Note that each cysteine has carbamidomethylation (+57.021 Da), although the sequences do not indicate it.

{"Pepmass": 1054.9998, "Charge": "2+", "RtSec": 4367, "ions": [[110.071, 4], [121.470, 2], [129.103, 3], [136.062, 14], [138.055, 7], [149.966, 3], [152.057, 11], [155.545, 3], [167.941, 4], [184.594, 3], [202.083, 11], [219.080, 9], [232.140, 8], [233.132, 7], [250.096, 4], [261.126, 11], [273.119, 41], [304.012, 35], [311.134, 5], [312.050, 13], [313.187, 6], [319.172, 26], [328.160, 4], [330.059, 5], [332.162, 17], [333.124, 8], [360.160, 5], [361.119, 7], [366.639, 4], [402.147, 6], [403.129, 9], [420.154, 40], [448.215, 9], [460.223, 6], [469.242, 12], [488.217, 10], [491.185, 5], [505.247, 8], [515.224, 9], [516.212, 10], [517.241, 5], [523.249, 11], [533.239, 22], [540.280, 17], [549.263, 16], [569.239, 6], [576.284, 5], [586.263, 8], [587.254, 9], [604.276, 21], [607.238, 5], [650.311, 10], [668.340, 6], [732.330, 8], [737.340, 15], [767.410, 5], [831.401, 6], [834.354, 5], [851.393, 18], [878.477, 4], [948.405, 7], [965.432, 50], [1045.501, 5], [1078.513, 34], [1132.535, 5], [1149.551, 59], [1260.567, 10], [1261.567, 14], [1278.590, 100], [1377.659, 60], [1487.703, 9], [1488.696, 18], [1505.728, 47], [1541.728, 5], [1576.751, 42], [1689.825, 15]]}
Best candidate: SNAM(+15.99)LAQVEALNNSTTESGR (99%)
Calculated monoisotopic mass: 2107.9804 Da; Intensity explained: 81%; Bond coverage: 17 of 19; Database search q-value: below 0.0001; Protein: Monooxygenase (HCBAA847_2291, A0AAI8QHA4); Taxon: Helicobacter cinaedi; Measured neutral mass: 2107.985 Da; Residues the ladder does not order: S1-N2, G19-R20
Assigned peaks: 202.083 = b2 | 219.080 = internal AM(+15.99) | 232.140 = y2 | 233.132 = internal M(+15.99)L-CO | 261.126 = internal M(+15.99)L | 273.119 = b3 | 313.187 = internal LAQ | 319.172 = y3 | 332.162 = internal AM(+15.99)L | 333.124 = internal NAM(+15.99) | 402.147 = b4-H2O | 403.129 = b4-NH3 | 420.154 = b4 | 448.215 = y4 | 460.223 = internal M(+15.99)LAQ | 469.242 = b5-CH4SO | 505.247 = a5 | 515.224 = b5-H2O | 516.212 = b5-NH3 | 533.239 = b5 | 540.280 = b6-CH4SO | 549.263 = y5 | 576.284 = a6 | 586.263 = b6-H2O | 587.254 = b6-NH3 | 604.276 = b6 | 650.311 = y6 | 668.340 = b7-CH4SO | 732.330 = b7 | 737.340 = y7 | 831.401 = b8 | 834.354 = y8-NH3 | 851.393 = y8 | 948.405 = y9-NH3 | 965.432 = y9 | 1078.513 = y10 | 1149.551 = y11 | 1261.567 = y12-NH3 | 1278.590 = y12 | 1377.659 = y13 | 1487.703 = y14-H2O | 1488.696 = y14-NH3 | 1505.728 = y14 | 1576.751 = y15 | 1689.825 = y16

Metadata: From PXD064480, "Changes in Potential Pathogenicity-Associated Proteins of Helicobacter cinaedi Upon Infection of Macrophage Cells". The sample was sourced from Helicobacter cinaedi CCUG 18818 = ATCC BAA-847. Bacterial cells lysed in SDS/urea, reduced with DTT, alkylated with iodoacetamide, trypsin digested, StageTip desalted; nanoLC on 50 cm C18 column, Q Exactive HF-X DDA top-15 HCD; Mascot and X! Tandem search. The sample: strain: ATCC BAA-847. Digest: trypsin.